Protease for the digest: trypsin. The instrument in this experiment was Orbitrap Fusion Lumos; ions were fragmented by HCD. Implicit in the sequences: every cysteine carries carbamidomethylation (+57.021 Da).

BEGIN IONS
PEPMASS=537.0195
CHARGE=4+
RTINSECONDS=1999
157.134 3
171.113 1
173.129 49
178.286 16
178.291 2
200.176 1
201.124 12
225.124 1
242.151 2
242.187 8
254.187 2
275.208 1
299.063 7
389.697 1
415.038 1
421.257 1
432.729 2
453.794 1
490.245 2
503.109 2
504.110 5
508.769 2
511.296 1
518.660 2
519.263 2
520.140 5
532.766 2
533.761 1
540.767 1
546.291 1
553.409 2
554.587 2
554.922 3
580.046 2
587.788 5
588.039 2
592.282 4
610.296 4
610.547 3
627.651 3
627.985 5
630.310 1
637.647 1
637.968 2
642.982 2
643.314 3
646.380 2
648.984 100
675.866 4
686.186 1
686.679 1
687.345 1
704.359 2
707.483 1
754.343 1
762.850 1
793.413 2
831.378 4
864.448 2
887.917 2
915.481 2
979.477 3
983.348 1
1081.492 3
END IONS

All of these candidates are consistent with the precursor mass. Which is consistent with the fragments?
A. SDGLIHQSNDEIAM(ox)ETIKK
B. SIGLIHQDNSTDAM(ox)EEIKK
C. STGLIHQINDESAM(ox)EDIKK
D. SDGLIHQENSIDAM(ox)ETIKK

B. Ion types: b and y; matched: 2 for A, 15 for B, 3 for C and 3 for D.

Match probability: 0.99
Interpreted peaks: 648.984 [y17+++] | 173.129 [a2] | 201.124 [b2] | 242.187 [internal IK] | 831.378 [y14++] | 592.282 [y15+++] | 979.477 [y8] | 554.922 [y14+++ isotope] | 554.587 [y14+++] | 432.729 [b8++] | 793.413 [y6] | 508.769 [y9-CH4SO++] | 646.380 [y5] | 532.766 [precursor-NH3++++] | 887.917 [y15++] | 490.245 [y8++] | 915.481 [y8-CH4SO] | 540.767 [y9++] | 762.850 [y13++] | 275.208 [y2] | 686.679 [y18+++] | 171.113 [internal IG] | 421.257 [internal GLIH]